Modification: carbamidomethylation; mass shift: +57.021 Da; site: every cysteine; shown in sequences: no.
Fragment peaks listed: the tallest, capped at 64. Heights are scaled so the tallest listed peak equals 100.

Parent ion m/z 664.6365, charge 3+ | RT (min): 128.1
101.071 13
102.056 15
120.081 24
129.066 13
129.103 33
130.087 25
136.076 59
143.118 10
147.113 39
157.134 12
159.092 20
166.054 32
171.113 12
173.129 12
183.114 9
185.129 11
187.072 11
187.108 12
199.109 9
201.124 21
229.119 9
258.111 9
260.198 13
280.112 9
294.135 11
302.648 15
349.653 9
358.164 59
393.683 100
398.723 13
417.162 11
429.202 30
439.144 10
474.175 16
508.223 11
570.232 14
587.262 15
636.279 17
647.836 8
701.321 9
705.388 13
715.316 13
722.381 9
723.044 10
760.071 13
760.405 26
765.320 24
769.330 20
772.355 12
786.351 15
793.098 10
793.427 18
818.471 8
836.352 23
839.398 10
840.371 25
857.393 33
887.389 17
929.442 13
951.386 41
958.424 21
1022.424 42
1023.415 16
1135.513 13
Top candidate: QCANLQAAIADAEQRGEM(+15.99)
Confidence in the match: 99%
Modifications: oxidation on M18; Error: +2.0 ppm; Bonds covered: 12 of 17; Precursor neutral mass: 1990.888 Da; Order not fixed by the main ion series: Q1-N4, R15-E17
Peak identities:
101.071 13 a1
102.056 15 imm. E
120.081 24 unassigned
129.066 13 unassigned
129.103 33 unassigned
130.087 25 unassigned
136.076 59 unassigned
143.118 10 unassigned
147.113 39 unassigned
157.134 12 unassigned
159.092 20 unassigned
166.054 32 y1
171.113 12 unassigned
173.129 12 unassigned
183.114 9 unassigned
185.129 11 unassigned
187.072 11 unassigned
187.108 12 unassigned
199.109 9 unassigned
201.124 21 unassigned
229.119 9 unassigned
258.111 9 internal ADA
260.198 13 unassigned
280.112 9 unassigned
294.135 11 unassigned
302.648 15 unassigned
349.653 9 unassigned
358.164 59 unassigned
393.683 100 unassigned
398.723 13 unassigned
417.162 11 unassigned
429.202 30 unassigned
439.144 10 unassigned
474.175 16 b4
508.223 11 y4
570.232 14 b5-NH3
587.262 15 b5
636.279 17 y5
647.836 8 unassigned
701.321 9 y6-CH4SO
705.388 13 unassigned
715.316 13 b6
722.381 9 unassigned
723.044 10 unassigned
760.071 13 unassigned
760.405 26 unassigned
765.320 24 y6
769.330 20 b7-NH3
772.355 12 y7-CH4SO
786.351 15 b7
793.098 10 unassigned
793.427 18 unassigned
818.471 8 unassigned
836.352 23 y7
839.398 10 unassigned
840.371 25 b8-NH3
857.393 33 b8
887.389 17 y8-CH4SO
929.442 13 unassigned
951.386 41 y8
958.424 21 y9-CH4SO
1022.424 42 y9
1023.415 16 unassigned
1135.513 13 y10

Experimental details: Species sampled: Homo sapiens. The sample: material: colorectal tissue, microdissected cells (FFPE); clinical group: cancer. Fragmentation technique: HCD.